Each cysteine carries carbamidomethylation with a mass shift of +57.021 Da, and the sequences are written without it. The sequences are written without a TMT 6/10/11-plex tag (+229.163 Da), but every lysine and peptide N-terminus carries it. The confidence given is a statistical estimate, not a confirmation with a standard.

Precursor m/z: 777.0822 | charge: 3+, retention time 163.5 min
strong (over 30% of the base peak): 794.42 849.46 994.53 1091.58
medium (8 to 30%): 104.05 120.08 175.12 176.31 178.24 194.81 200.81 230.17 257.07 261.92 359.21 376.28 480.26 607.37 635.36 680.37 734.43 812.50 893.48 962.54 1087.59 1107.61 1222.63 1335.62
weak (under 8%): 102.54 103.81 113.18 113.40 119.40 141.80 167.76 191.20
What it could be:
1. EYIVDLEMLTVNSIGTFR (0.99)
Elemental formula: C102[13C]4H170N23[15N]O32S; Calculated monoisotopic mass: 2328.2238 Da; Bonds covered: 13 of 17; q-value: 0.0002; Protein: EGF-like domain-containing protein (EFEMP1, A0ABI7VR07); Species: Felis catus; Residues the ladder does not order: Y2-I3, S13-I14, G15-F17
Identified fragments:
y1 175.12
y4 480.26
y6 680.37
y7 794.42
y8 893.48
y9 994.53
y10 1107.61
b1 359.21
b3 635.36
b4 734.43
b5 849.46
b6 962.54
b7 1091.58
b8 1222.63
a3 607.37
immonium M 104.05
immonium F 120.08
tag ion 230.17

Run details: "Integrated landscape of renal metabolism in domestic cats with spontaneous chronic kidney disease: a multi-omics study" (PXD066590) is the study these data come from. This one is from Felis catus. The sample: material: kidney medulla. Digestion protease: trypsin. Spectrometer: Orbitrap Fusion Lumos.